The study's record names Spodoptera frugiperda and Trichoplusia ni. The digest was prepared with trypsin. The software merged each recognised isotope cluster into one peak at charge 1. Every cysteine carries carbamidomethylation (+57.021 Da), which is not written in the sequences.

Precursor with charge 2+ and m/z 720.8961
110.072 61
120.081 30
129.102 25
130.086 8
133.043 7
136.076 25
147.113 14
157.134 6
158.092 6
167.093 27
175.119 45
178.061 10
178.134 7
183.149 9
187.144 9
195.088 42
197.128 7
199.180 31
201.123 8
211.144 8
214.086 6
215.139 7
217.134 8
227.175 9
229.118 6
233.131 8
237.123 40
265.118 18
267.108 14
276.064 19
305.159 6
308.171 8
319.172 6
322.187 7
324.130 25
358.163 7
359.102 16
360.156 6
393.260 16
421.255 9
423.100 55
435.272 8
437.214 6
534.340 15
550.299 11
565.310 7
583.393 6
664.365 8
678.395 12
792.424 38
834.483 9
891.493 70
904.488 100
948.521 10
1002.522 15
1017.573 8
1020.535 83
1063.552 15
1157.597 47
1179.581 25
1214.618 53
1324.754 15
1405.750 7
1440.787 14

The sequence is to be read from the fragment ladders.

For precursor m/z 720.8961 and charge 2+: neutral mass 1439.778 Da.

Reading from the C-terminal end, the y series starts at water plus a proton (19.018):
y1 175.119: +156.101 = R
y2 322.187: +147.068 = F
y3 435.272: +113.085 = L/I
y4 534.340: +99.068 = V
y6 792.424: +258.084 = a gap consistent with E + E
y7 891.493: +99.069 = V
y8 1020.535: +129.042 = E
y9 1157.597: +137.062 = H
y10 1214.618: +57.021 = G
From the final y ion to the whole peptide (MH+): 226.17 = a gap consistent with L/I + L/I

b ladder from the N-terminus, baseline proton = 1.007:
b2 227.175: +226.168 = a gap consistent with L/I + L/I
b4 421.255: +194.080 = a gap that fits G + H (order open)
b5 550.299: +129.044 = E

The steps fix [226.168]GHEV[258.084]VLFR, where a mass stands for residues that they leave open. Each L may be isoleucine.

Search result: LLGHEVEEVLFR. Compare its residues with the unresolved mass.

226.168: LL, 226.168 by calculation
258.084: EE, 258.085 by calculation
Its calculated mass is 1439.777 Da, and the precursor gives 1439.778.

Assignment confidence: confident
Fragment ions:
- immonium H, 110.072
- immonium F, 120.081
- y1-17, 158.092
- internal GH-28, 167.093
- y1, 175.119
- internal GH, 195.088
- a2, 199.180
- internal EV-28, 201.123
- b2, 227.175
- internal EV, 229.118
- internal HE, 267.108
- y2-17, 305.159
- internal LGH, 308.171
- y2, 322.187
- internal GHE, 324.130
- internal EVE, 358.163
- a4, 393.260
- b4, 421.255
- y3, 435.272
- internal LGHE, 437.214
- y4, 534.340
- b5, 550.299
- y6, 792.424
- y7, 891.493
- y8-18, 1002.522
- y8, 1020.535
- y9, 1157.597
- y10, 1214.618
- parent, 1440.787